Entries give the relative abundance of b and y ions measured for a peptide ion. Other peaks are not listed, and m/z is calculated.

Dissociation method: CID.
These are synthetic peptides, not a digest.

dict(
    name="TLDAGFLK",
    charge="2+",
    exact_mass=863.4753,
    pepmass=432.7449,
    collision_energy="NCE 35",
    msms=[(215.139,31,"b2"),(330.166,5,"b3"),(382.221,1,"y7^2"),(401.203,2,"b4"),(464.287,3,"y4"),(535.324,7,"y5"),(650.351,100,"y6"),(763.435,1,"y7")]
)

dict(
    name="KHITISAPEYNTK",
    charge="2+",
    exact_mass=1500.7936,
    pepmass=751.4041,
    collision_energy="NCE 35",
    msms=[(248.160,3,"y2"),(266.161,4,"b2"),(362.203,5,"y3"),(379.245,6,"b3"),(424.753,2,"b8^2"),(480.293,2,"b4"),(525.267,23,"y4"),(570.806,1,"b10^2"),(593.377,11,"b5"),(618.827,1,"y11^2"),(654.309,3,"y5"),(678.351,12,"b12^2"),(680.409,5,"b6"),(687.357,100,"y12^2"),(822.399,9,"y7"),(909.431,22,"y8"),(977.541,4,"b9"),(1022.515,8,"y9"),(1123.563,32,"y10"),(1140.605,2,"b10"),(1236.647,16,"y11"),(1254.648,2,"b11"),(1355.695,1,"b12"),(1373.706,2,"y12")]
)

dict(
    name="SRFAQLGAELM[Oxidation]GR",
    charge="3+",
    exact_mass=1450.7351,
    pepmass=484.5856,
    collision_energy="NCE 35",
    msms=[(175.119,11,"y1"),(232.140,30,"y2"),(244.140,7,"b2"),(246.634,9,"y4^2"),(295.656,9,"b5^2"),(311.155,17,"y5^2"),(346.673,32,"y6^2"),(352.198,41,"b6^2"),(375.184,35,"y7^2"),(379.176,61,"y3"),(380.709,54,"b7^2"),(391.209,4,"b3"),(416.227,84,"b8^2"),(431.726,21,"y8^2"),(462.246,17,"b4"),(492.260,100,"y4"),(495.755,3,"y9^2"),(531.274,2,"y10^2"),(537.291,62,"b10^2"),(590.305,28,"b5"),(604.808,5,"y11^2"),(610.808,57,"b11^2"),(621.302,76,"y5"),(639.319,4,"b12^2"),(682.859,2,"y12^2"),(692.340,37,"y6"),(703.389,32,"b6"),(749.361,41,"y7"),(760.410,20,"b7"),(831.447,17,"b8"),(862.445,4,"y8"),(960.490,11,"b9")]
)

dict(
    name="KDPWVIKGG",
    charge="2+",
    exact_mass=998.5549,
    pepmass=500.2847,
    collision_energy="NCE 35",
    msms=[(244.129,29,"b2"),(261.156,10,"y3"),(341.182,1,"b3"),(374.240,9,"y4"),(378.724,16,"y7^2"),(436.237,4,"y8^2"),(462.769,9,"b8^2"),(473.308,7,"y5"),(527.261,3,"b4"),(626.330,9,"b5"),(659.388,3,"y6"),(739.414,27,"b6"),(756.440,100,"y7"),(867.509,6,"b7"),(871.467,21,"y8")]
)